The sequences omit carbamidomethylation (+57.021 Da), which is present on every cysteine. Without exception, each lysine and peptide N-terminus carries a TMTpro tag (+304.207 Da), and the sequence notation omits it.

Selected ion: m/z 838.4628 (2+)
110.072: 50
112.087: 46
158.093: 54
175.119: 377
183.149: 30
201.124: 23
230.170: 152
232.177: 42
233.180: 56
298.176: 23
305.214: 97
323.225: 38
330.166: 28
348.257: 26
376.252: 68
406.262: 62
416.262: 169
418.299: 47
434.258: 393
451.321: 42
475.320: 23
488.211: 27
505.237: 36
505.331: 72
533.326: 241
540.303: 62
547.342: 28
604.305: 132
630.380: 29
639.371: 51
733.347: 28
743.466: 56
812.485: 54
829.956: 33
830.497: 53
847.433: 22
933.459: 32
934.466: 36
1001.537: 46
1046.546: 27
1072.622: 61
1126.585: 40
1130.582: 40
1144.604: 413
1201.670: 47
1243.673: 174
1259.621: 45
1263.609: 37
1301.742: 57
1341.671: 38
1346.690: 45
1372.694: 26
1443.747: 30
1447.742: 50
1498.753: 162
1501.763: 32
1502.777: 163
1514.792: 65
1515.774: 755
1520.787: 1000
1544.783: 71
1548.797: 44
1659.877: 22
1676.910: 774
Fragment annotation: 175.119 [y(1)], 505.237 [y(4)], 604.305 [y(5)], 733.347 [y(6)], 933.459 [y(8)], 1046.546 [y(9)], 434.258 [b(1)], 533.326 [b(2)], 630.380 [b(3)], 743.466 [b(4)], 830.497 [b(5)], 1072.622 [b(7)], 158.093 [y(1)-NH3], 488.211 [y(4)-NH3], 1126.585 [y(10)-NH3], 812.485 [b(5)-H2O], 406.262 [a(1)], 505.331 [a(2)], 829.956 [precursor-NH3(2+)], 298.176 [int. PIS], 330.166 [int. SLE], 540.303 [int. PISLE], 639.371 [int. PISLEV], 112.087 [Imm-R-NH3], 305.214 [intact tag], 934.466 [y(8)+i]
Candidate peptides:
1) EVPISLEVSQDR (confidence 0.99)
Mods: only the fixed ones; Molecular formula: C66[13C]7H123N17[15N]2O25; Calculated mass: 1674.9113 Da; Explained intensity: 30%; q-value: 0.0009

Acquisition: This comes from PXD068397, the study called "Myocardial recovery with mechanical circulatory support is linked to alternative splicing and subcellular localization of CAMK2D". Organism(s): Homo sapiens. Protease: trypsin. What were the spectra measured on? Q Exactive HF-X. Multiply charged fragments may be listed at their singly charged m/z, since the data were charge-deconvoluted.